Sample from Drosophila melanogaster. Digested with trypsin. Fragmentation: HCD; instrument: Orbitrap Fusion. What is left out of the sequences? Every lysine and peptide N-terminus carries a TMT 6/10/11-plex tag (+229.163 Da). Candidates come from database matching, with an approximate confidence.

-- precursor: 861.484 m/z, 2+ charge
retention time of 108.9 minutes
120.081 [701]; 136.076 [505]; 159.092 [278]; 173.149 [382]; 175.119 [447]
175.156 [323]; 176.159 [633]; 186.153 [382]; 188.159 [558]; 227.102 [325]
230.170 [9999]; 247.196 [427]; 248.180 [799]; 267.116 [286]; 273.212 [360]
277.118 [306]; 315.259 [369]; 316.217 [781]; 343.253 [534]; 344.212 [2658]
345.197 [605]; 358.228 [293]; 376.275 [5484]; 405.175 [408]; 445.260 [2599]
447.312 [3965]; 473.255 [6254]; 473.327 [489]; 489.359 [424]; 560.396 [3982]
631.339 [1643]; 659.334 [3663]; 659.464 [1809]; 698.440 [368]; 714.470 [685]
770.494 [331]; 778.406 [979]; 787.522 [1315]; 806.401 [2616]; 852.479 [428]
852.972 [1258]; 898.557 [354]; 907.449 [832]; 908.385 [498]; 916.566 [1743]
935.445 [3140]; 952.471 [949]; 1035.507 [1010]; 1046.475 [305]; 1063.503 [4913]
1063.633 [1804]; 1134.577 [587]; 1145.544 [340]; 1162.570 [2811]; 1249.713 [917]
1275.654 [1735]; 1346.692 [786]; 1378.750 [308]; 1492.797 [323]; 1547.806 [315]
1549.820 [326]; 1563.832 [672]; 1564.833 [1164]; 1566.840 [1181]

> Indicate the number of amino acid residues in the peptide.
The peptide is 10 residues long.

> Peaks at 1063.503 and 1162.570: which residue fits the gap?
Measured gap 99.067 versus residue mass 99.068: a match to valine (V).

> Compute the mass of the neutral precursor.
1720.953 Da [(m/z − 1.00728) × 2].

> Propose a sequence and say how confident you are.
- NEWFEQVLAK | 99%

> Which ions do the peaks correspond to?
y1 376.275
y2 447.312
y3 560.396
y4 659.464
y5 787.522
y6 916.566
y7 1063.633
y8 1249.713
y9 1378.750
b1 344.212
b2 473.255
b3 659.334
b4 806.401
b5 935.445
b6 1063.503
b7 1162.570
b8 1275.654
b9 1346.692
y5-NH3 770.494
y6-H2O 898.557
b6-NH3 1046.475
b7-NH3 1145.544
a1 316.217
a2 445.260
a3 631.339
a4 778.406
a5 907.449
a6 1035.507
a7 1134.577
precursor-H2O²⁺ 852.479
precursor-NH3²⁺ 852.972
FE internal 277.118
FEQ internal 405.175
imm. F 120.081
imm. W 159.092
tag ion 230.170

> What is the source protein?
Protein CLEC16A homolog (ema, Q9VEV4), residues 509 to 518.

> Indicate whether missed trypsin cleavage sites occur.
Zero missed sites.